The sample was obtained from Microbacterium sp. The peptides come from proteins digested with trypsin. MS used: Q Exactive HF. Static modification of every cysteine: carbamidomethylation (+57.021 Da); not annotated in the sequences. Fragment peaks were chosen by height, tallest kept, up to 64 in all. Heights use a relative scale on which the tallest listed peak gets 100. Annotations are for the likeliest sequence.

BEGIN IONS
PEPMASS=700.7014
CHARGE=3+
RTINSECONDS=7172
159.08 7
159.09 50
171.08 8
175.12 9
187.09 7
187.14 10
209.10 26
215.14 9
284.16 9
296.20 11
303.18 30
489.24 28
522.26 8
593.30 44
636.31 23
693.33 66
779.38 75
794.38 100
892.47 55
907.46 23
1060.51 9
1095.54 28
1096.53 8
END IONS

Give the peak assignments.
794.38 (y8) | 779.38 (b7) | 693.33 (y7) | 892.47 (b8) | 159.09 (imm(W)) | 593.30 (b6) | 303.18 (y3) | 1095.54 (y11) | 489.24 (y5) | 209.10 (b2) | 636.31 (y6) | 907.46 (y9) | 187.14 (internal TI-28) | 175.12 (y1) | 215.14 (internal TI) | 522.26 (b5) | 159.08 (internal TG)

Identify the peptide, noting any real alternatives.
1) AHAELAWILSTITGFGEAGR - 99%

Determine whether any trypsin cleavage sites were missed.
The peptide contains none.